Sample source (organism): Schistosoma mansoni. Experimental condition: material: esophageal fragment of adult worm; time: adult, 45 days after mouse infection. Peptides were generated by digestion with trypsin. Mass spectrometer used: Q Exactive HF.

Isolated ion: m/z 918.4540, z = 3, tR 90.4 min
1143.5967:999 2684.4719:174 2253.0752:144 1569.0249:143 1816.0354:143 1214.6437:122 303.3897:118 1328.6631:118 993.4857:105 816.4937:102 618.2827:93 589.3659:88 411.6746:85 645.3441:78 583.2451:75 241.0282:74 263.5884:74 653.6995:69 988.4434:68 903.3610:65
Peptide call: VGADFQPIGFMVYNAPDDLNTLLSR
ID confidence: fairly confident
Other possibilities: none close
Explained intensity: 54% | Bonds covered: 6 of 24 | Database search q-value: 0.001
Identified fragments:
1143.5967:999(y10) 2684.4719:174(?) 2253.0752:144(?) 1569.0249:143(?) 1816.0354:143(?) 1214.6437:122(y11) 303.3897:118(?) 1328.6631:118(y12) 993.4857:105(?) 816.4937:102(y7) 618.2827:93(b6) 589.3659:88(y5) 411.6746:85(?) 645.3441:78(internal PIGFMV) 583.2451:75(?) 241.0282:74(?) 263.5884:74(?) 653.6995:69(?) 988.4434:68(?) 903.3610:65(?)